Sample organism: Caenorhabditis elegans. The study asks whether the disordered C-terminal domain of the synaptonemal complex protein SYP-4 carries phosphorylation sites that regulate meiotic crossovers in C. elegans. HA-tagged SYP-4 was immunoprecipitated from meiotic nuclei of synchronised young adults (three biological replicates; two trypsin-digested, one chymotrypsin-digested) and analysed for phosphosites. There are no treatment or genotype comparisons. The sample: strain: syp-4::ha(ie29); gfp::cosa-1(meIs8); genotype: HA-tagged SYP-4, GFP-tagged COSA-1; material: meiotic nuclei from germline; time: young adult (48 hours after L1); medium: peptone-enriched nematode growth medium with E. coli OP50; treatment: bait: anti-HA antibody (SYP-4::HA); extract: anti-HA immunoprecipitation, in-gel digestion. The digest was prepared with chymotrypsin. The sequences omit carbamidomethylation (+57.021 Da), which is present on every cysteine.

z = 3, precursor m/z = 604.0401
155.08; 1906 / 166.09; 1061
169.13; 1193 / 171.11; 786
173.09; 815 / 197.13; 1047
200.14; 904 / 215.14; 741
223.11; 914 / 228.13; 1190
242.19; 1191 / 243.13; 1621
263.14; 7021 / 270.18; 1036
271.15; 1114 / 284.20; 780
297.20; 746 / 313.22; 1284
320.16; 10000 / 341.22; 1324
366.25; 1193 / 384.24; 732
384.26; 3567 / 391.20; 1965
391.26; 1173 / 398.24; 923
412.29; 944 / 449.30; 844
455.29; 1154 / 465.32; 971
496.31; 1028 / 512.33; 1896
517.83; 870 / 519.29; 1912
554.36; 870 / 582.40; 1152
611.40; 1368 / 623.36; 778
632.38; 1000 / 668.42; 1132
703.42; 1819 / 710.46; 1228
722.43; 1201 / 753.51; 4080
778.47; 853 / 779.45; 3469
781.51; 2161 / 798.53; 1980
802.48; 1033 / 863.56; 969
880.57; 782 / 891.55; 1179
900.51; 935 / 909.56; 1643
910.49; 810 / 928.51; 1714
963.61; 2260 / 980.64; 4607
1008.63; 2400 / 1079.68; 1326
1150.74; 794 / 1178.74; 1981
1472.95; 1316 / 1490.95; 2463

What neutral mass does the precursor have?
The calculation (m/z − 1.00728) × 3 returns 1809.098 Da.

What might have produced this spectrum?
NRLKVGLQVVAIKAPGF - confident

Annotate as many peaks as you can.
internal-PG at 155.08 | y1 at 166.09 | internal-GL at 171.11 | internal-KA at 200.14 | y2 at 223.11 | internal-QV at 228.13 | internal-LK at 242.19 | internal-VGL at 270.18 | b2 at 271.15 | internal-VAI at 284.20 | b5-H2O²⁺ at 297.20 | internal-AIK at 313.22 | y3 at 320.16 | internal-LQV at 341.22 | b3 at 384.24 | internal-AIKA at 384.26 | y4 at 391.20 | b7²⁺ at 391.26 | internal-VGLQ at 398.24 | internal-VAIK at 412.29 | b8²⁺ at 455.29 | b9-NH3²⁺ at 496.31 | b4 at 512.33 | y5 at 519.29 | b10²⁺ at 554.36 | b5 at 611.40 | y6 at 632.38 | b6 at 668.42 | y7 at 703.42 | b13²⁺ at 710.46 | a7 at 753.51 | b7 at 781.51 | y8 at 802.48 | b8-H2O at 891.55 | b8 at 909.56 | a9 at 980.64 | b9 at 1008.63 | a11 at 1150.74 | b11 at 1178.74 | b14-H2O at 1472.95 | b14 at 1490.95

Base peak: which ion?
Peak m/z 320.16 -> y3: the last 3 residues (PGF), charge 1+.

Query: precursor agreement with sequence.
The calculated m/z is 604.0402, so the error is -0.2 ppm.